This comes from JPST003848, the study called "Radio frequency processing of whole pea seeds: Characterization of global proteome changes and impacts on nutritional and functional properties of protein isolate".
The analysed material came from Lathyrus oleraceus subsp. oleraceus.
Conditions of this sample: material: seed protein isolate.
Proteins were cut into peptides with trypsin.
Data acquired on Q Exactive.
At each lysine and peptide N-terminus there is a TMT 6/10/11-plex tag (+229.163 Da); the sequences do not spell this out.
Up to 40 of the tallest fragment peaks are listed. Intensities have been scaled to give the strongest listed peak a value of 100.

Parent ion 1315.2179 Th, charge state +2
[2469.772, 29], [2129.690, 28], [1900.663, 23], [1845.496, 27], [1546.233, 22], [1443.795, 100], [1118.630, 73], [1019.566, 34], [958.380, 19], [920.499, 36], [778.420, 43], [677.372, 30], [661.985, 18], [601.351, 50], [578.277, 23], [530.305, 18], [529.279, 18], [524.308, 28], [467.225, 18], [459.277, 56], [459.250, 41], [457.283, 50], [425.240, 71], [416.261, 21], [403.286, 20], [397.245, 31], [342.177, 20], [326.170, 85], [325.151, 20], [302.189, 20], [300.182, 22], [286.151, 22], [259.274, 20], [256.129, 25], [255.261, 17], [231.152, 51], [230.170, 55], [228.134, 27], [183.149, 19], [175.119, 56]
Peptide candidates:
  AGTSSVINNLPLDVVAATFNLQR 90%
PTMs: only the fixed ones
Monoisotopic mass: 2628.4438 Da
Cleavages seen: 10 of 22
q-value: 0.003
Precursor neutral mass: 2628.421 Da
Specificity: one end was not made by the enzyme
Fragment annotation: y1 at 175.119, intact tag at 230.170, y2-NH3 at 286.151, internal-PLD at 326.170, internal-INN at 342.177, y3 at 416.261, internal-PLDV at 425.240, b3 at 459.277, internal-PLDVV at 524.308, y4 at 530.305, y5 at 677.372, y6 at 778.420, y8 at 920.499, y9 at 1019.566, y10 at 1118.630, y13 at 1443.795